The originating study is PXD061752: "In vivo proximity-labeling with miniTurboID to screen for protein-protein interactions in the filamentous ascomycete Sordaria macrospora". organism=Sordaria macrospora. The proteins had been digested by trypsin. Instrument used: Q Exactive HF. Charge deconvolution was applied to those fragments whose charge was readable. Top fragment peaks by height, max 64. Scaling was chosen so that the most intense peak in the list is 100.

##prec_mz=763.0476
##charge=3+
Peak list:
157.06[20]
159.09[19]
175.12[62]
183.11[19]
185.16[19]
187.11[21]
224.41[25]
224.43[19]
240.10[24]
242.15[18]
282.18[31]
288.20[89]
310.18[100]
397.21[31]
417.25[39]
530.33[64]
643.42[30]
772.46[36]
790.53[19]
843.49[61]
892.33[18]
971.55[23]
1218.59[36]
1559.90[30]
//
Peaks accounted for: 175.12 (y1 +R), 288.20 (y2 +L), 417.25 (y3 +E), 530.33 (y4 +I), 643.42 (y5 +I), 772.46 (y6 +E), 843.49 (y7 +A), 971.55 (y8 +Q), 310.18 (b3 +(pyro)-QVV), 397.21 (b4 +S), 183.11 (a2), 282.18 (a3), 187.11 (VS internal), 242.15 (QL internal)
Ranking:
1) (pyro)-QVVSSSEQLQSC(cam)QAEIIELR	99%
Mods: cyclisation to pyroglutamate on the N-terminus and carbamidomethylation on C12; Precursor error: +2.1 ppm; Neutral mass: 2286.121 Da; Stretches of unproven order: Q1-V3, S5-C12